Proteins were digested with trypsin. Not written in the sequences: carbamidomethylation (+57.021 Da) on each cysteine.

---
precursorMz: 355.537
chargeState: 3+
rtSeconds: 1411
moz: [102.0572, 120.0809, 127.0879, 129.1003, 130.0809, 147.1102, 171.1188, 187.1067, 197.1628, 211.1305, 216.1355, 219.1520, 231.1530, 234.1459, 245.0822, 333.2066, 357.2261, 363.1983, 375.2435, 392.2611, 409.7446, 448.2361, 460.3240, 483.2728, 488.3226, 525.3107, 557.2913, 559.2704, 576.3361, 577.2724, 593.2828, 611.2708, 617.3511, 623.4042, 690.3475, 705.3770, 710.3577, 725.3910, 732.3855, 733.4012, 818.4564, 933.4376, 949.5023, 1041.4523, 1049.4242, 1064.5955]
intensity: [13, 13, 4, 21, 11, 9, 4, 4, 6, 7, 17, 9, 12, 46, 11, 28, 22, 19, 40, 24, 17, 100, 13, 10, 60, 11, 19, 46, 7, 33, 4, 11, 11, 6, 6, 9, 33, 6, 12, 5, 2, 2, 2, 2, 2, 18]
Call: KVFIEDVSK (prob. 99%)
Mods: none; Formula: C49H81N11O15; Matched intensity: 67%; Bond coverage: 6 of 8; Observed mass: 1063.589 Da; Order taken from the database: K1-F3
Explained peaks: y1 = 147.11 | y2 = 234.15 | y3 = 333.21 | y4 = 448.24 | y5 = 577.27 | y6 = 690.35 | b3 = 375.24 | b4 = 488.32 | b5 = 617.35 | b6 = 732.39 | y1-H2O = 129.10 | y1-NH3 = 130.08 | y2-H2O = 216.14 | y5-H2O = 559.27 | b3-H2O = 357.23 | a4 = 460.32 | prec = 1064.60 | VS internal = 187.11 | immonium F = 120.08 | b6 iso1 = 733.40